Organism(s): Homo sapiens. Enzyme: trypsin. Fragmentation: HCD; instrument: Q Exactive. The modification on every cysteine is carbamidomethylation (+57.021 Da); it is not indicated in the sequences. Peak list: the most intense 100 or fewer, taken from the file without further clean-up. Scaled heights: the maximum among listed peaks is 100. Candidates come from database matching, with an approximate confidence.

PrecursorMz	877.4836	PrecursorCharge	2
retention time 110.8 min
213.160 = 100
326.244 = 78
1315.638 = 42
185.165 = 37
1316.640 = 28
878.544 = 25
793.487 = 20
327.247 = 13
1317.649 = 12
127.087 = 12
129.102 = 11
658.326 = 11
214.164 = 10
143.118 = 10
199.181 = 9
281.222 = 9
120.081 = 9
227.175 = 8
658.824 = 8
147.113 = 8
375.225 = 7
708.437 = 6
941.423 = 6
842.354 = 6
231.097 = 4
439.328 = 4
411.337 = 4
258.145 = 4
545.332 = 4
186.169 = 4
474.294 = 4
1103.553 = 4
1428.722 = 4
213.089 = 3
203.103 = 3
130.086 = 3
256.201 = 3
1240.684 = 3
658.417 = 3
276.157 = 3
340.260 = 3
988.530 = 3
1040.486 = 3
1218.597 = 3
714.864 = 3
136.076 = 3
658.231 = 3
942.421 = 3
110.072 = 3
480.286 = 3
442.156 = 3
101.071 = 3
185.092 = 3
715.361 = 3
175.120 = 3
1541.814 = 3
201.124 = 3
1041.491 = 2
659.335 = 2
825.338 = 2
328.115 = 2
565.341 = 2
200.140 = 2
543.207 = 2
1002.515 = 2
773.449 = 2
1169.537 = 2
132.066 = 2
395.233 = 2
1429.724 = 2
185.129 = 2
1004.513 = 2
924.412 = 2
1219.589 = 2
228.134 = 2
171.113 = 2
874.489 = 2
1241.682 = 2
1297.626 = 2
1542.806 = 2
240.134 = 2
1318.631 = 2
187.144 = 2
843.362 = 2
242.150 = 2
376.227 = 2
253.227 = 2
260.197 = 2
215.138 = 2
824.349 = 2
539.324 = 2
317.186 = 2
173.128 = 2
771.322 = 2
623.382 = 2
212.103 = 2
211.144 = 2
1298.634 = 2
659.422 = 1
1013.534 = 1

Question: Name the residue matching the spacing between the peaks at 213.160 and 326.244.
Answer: Gap of 113.084 observed, consistent with residue mass 113.084 for leucine or isoleucine (L/I).

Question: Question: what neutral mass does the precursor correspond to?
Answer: Computed: 1752.953 Da. Method: (m/z − 1.00728) × 2.

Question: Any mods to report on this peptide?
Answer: No modification to report.

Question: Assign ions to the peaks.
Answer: 147.113 is y1 +K, 276.157 is y2 +E, 375.225 is y3 +V, 474.294 is y4 +V, 545.332 is y5 +A, 658.417 is y6 +L, 773.449 is y7 +D, 874.489 is y8 +T, 988.530 is y9 +N, 1103.553 is y10 +D, 1218.597 is y11 +D, 1315.638 is y12 +P, 658.326 is y12²⁺, 1428.722 is y13 +L, 714.864 is y13²⁺, 1541.814 is y14 +L, 213.160 is b2 +VI, 326.244 is b3 +L, 439.328 is b4 +L, 129.102 is y1-H2O, 130.086 is y1-NH3, 258.145 is y2-H2O, 1297.626 is y12-H2O, 185.165 is a2, 411.337 is a4, 143.118 is int AV-CO, 171.113 is int AV, 185.092 is int PD-CO, 185.129 is int LA, 199.181 is int IL-CO, 211.144 is int LP, 213.089 is int PD, 227.175 is int IL, 328.115 is int PDD, 340.260 is int ILL, 442.156 is int PDDN, 543.207 is int PDDNT, 658.231 is int PDDNTD, 186.169 is a2 M+1, 214.164 is b2 M+1, 327.247 is b3 M+1, 376.227 is y3 M+1, 658.824 is y12²⁺ M+1, 659.422 is y6 M+1, 715.361 is y13²⁺ M+1, 1298.634 is y12-H2O M+1, 1316.640 is y12 M+1, 1317.649 is y12 M+2, 1429.724 is y13 M+1, 1542.806 is y14 M+1

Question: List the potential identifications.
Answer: VILLPDDNTDLAVVEK
Confidence: confident, 99%

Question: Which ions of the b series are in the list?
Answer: b2, b3 and b4.

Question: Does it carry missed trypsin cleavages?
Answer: Zero missed sites.